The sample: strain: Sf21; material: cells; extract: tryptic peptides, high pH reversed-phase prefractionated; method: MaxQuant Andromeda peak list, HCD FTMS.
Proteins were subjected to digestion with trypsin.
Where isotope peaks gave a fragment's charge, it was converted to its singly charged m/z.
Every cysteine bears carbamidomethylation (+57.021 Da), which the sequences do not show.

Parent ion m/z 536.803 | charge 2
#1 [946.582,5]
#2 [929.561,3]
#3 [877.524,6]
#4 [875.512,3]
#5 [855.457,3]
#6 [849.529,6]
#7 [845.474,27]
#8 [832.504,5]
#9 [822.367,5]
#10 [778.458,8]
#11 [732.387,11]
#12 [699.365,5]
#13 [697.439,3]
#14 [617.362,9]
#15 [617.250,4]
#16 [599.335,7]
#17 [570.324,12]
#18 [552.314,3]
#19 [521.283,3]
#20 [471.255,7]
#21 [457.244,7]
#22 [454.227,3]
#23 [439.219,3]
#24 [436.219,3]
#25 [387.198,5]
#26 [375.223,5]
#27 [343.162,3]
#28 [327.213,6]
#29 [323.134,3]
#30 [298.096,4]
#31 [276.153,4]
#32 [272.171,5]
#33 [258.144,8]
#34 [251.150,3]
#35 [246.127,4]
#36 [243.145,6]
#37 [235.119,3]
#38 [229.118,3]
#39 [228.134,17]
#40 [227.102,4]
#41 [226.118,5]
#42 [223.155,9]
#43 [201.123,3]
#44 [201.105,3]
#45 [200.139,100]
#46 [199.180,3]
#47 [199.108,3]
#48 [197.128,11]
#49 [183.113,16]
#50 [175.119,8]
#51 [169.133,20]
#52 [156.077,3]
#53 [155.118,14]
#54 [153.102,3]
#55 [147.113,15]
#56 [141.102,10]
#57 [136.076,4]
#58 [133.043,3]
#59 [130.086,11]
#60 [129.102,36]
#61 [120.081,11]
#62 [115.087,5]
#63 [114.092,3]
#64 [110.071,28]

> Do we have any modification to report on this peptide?
Nope.

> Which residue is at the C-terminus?
K, that is, lysine.

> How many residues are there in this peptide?
9 residues long.

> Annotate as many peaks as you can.
147.113 y1 +K, 276.153 y2 +E, 375.223 y3 +V, 617.362 y5 +NK, 732.387 y6 +D, 845.474 y7 +L, 228.134 b2 +NI, 129.102 y1-H2O, 130.086 y1-NH3, 258.144 y2-H2O, 439.219 b4-NH3, 200.139 a2, 343.162 internal LDN, 471.255 internal LDNK

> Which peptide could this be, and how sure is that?
#1 NILDNKVEK [almost certain]

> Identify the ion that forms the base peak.
m/z 200.139 = a2; the first 2 residues (NI), charge 1+, minus CO.

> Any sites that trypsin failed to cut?
Total missed: 1 (after K6).